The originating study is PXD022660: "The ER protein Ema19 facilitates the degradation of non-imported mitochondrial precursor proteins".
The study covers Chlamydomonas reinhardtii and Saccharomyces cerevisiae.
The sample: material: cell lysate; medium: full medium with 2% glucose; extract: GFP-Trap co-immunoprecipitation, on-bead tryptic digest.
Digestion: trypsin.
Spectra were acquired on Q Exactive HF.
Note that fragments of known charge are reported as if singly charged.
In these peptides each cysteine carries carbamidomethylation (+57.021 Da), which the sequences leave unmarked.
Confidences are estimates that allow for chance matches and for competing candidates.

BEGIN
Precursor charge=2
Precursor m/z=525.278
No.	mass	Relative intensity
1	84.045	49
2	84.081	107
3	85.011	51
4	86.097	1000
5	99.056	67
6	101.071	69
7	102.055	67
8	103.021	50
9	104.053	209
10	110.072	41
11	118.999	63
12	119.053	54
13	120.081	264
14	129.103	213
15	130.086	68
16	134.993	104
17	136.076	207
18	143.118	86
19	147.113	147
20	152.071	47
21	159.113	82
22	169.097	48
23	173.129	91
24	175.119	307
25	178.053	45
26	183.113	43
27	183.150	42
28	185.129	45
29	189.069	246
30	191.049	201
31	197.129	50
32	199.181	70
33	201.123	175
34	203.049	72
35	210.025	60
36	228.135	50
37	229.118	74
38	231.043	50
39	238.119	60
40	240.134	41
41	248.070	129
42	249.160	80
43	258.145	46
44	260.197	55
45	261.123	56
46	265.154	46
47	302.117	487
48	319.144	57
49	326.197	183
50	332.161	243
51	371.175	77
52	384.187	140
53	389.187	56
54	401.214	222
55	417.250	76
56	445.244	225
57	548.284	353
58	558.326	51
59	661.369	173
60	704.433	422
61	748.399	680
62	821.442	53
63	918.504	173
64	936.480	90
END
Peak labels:
| m/z | ion |
|---|---|
| 175.119 | y1 +R |
| 401.214 | y3 +PE |
| 548.284 | y4 +F |
| 661.369 | y5 +I |
| 748.399 | y6 +S |
| 918.504 | y8 +GI |
| 189.069 | b2 +MG |
| 389.187 | b4 +IS |
| 384.187 | y3-NH3 |
| 371.175 | b4-H2O |
| 173.129 | IS-CO internal |
| 183.113 | IS-H2O internal |
| 201.123 | IS internal |
| 240.134 | GIS-H2O internal |
| 258.145 | GIS internal |
| 445.244 | SIFP internal |
| 84.045 | immonium E-H2O |
| 86.097 | immonium L/I |
| 102.055 | immonium E |
| 104.053 | immonium M |
| 120.081 | immonium F |
Top candidate: MGISIFPER
Match probability: 0.99
Mods: none
Chemical formula: C47H76N12O13S
Calculated mass: 1048.5376 Da
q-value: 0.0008
Protein match: Serine/threonine-protein kinase RIO1 (RIO1, Q12196)
Taxon: Saccharomyces cerevisiae
Measured neutral mass: 1048.541 Da
Order not fixed by the main ion series: P7-E8